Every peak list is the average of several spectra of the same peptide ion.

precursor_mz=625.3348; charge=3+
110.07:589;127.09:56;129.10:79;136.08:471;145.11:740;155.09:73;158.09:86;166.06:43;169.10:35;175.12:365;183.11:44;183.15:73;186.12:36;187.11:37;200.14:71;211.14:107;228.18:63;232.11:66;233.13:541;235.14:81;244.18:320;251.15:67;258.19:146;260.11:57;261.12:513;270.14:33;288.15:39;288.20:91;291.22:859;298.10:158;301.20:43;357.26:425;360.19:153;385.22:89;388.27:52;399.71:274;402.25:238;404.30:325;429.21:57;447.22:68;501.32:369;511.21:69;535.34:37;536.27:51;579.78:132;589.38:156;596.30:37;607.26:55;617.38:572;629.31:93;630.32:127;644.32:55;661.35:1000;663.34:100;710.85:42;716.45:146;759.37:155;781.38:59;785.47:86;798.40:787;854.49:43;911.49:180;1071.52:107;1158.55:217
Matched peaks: 175.12 = y1, 288.20 = y2, 402.25 = y3, 501.32 = y4, 661.35 = y5, 798.40 = y6, 399.71 = y6(2+), 911.49 = y7, 1071.52 = y8, 536.27 = y8(2+), 1158.55 = y9, 579.78 = y9(2+), 629.31 = y10(2+), 710.85 = y11(2+), 759.37 = y12(2+), 244.18 = b1, 357.26 = b2, 617.38 = b4, 716.45 = b5, 158.09 = y1-17, 385.22 = y3-17, 644.32 = y5-17, 781.38 = y6-17, 785.47 = b6-18, 589.38 = a4, 169.10 = int(VS-18), 183.15 = int(LP-28), 187.11 = int(VS), 211.14 = int(LP), 232.11 = int(C(cam)V-28), 233.13 = int(PY-28), 251.15 = int(IH), 260.11 = int(C(cam)V), 261.12 = int(PY), 298.10 = int(HC(cam)), 360.19 = int(PYV), 447.22 = int(PYVS), 511.21 = int(HC(cam)VN), 607.26 = int(PYVSC(cam)), 110.07 = imm. H, 136.08 = imm. Y, 145.11 = whole tag
Sequences that fit:
  (itraq4)-VLPYVSC(cam)IHC(cam)VNIR - 0.99
Cleavages seen: 13 of 13
Residues whose order the peaks leave open: none

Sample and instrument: The sample analysed here came from Plasmodium falciparum. The fragments were produced by HCD.